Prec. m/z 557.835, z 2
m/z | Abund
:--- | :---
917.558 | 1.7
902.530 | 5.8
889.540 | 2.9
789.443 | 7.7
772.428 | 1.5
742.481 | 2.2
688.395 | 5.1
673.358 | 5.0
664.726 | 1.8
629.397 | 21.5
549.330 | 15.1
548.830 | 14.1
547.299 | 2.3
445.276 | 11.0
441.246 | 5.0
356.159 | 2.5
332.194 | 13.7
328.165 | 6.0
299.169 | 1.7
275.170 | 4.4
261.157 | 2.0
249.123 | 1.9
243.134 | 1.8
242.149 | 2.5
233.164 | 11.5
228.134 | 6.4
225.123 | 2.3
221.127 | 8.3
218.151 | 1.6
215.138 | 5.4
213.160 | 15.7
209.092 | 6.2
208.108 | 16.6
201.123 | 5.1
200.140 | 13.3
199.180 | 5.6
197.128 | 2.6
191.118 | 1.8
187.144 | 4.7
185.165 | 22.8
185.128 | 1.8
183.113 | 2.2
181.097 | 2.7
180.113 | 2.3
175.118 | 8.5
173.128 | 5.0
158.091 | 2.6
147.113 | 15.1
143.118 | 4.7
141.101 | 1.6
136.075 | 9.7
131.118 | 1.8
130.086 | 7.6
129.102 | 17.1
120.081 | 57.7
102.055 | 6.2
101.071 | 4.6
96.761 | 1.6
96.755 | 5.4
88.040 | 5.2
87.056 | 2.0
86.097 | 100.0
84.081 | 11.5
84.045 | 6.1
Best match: QPFLAILGGAK
Conf.: 0.99
Not ruled out: n/a
Molecular formula: C53H87N13O13; Theoretical neutral mass: 1113.6546 Da; Share of listed intensity explained: 68%; Bonds covered: 8 of 10; Observed mass: 1113.655 Da
Matched peaks: immonium L/I 86.097 | immonium F 120.081 | y7 629.397 | y1-H2O 129.102 | b2-H2O 208.108 | y1 147.113 | precursor-NH3 2+ 549.330 | precursor-H2O 2+ 548.830 | y4 332.194 | y2-H2O 200.140 | immonium K-NH3 84.081 | internal FL-CO 233.164 | y5 445.276 | y1-NH3 130.086 | internal LGG 228.134 | b2-NH3 209.092 | immonium Q-NH3 84.045 | y2-NH3 201.123 | a1 101.071 | y3 275.170 | y9 889.540 | b3-NH3 356.159 | y8 742.481 | internal FL 261.157 | internal LA 185.128 | internal LGGA 299.169 | y2 218.151

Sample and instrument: The sample was prepared from Trichoplax sp. H2. Conditions of this sample: material: whole animals. Protease for the digest: trypsin. How were the spectra acquired? On Q Exactive, using HCD.